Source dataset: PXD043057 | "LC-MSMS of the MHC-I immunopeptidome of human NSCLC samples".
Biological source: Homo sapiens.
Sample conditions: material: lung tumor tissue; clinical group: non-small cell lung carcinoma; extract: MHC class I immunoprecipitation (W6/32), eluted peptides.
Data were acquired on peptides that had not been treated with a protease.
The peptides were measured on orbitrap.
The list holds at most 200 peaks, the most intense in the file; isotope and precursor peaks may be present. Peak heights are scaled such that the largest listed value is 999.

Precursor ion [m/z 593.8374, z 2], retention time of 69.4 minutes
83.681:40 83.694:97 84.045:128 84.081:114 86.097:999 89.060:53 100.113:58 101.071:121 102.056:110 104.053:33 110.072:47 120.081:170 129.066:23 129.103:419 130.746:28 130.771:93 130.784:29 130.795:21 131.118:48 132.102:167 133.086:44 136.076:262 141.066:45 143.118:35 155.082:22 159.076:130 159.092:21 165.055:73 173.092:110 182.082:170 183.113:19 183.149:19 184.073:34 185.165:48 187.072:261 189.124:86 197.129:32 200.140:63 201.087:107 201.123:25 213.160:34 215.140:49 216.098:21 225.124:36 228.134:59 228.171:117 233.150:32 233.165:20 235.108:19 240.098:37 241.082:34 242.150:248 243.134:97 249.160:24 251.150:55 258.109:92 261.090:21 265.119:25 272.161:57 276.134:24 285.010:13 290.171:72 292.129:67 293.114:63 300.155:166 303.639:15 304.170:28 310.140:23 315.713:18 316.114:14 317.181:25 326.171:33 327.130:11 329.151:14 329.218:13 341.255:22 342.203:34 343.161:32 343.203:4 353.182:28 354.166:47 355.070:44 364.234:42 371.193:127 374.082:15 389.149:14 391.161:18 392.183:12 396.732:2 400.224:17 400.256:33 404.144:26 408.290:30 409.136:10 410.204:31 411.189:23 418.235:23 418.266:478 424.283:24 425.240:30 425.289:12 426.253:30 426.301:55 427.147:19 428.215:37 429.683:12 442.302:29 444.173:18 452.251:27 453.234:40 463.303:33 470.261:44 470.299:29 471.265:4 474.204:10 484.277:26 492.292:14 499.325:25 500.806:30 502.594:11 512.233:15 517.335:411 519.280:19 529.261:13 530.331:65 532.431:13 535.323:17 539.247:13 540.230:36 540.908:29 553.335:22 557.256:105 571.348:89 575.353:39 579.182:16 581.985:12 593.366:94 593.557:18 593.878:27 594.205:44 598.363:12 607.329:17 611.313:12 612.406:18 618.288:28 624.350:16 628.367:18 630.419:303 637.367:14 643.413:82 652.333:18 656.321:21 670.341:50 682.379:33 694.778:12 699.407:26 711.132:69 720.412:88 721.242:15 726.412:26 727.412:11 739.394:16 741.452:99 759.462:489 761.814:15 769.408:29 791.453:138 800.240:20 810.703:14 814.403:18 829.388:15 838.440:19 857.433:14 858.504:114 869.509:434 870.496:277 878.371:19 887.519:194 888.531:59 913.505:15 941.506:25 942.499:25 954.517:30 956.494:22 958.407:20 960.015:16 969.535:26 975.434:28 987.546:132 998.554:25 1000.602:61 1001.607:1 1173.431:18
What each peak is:
132.102 y1
189.124 y2
290.171 y3
418.266 y4
517.335 y5
630.419 y6
315.713 y6++
759.462 y7
887.519 y8
1000.602 y9
500.806 y9++
187.072 b2
300.155 b3
428.215 b4
557.256 b5
670.341 b6
769.408 b7
998.554 b9
400.256 y4-H2O
499.325 y5-H2O
612.406 y6-H2O
741.452 y7-H2O
869.509 y8-H2O
870.496 y8-NH3
492.292 y9-NH3++
410.204 b4-H2O
411.189 b4-NH3
539.247 b5-H2O
540.230 b5-NH3
652.333 b6-H2O
519.280 b10-H2O++
159.076 a2
272.161 a3
529.261 a5
185.165 int. IV-CO
213.160 int. IV
215.140 int. EI-CO
225.124 int. EI-H2O
228.171 int. VK
240.098 int. QE-H2O
242.150 int. IQ
243.134 int. EI
258.109 int. QE
329.218 int. VKT
341.255 int. IVK
342.203 int. EIV
353.182 int. EIQ-H2O
371.193 int. EIQ
442.302 int. IVKT
470.261 int. QEIV
470.299 int. EIVK
484.277 int. IQEI
84.045 immonium E-H2O
84.081 immonium K-NH3
86.097 immonium L/I
101.071 immonium Q
102.056 immonium E
343.203 int. EIV isotope
471.265 int. QEIV isotope
1001.607 y9 isotope
Suggested sequence: GEIQEIVKTGL
Estimated probability: 99%
Modifications: none | Formula: C52H91N13O18 | Calculated mass: 1185.6605 Da | Error: -0.2 ppm | Cleavages seen: 9 of 10 | From protein: Coatomer subunit beta' (COPB2, P35606) | Residues: 518-528 | Organism: Homo sapiens | Observed mass: 1185.660 Da | Stretches of unproven order: G1-E2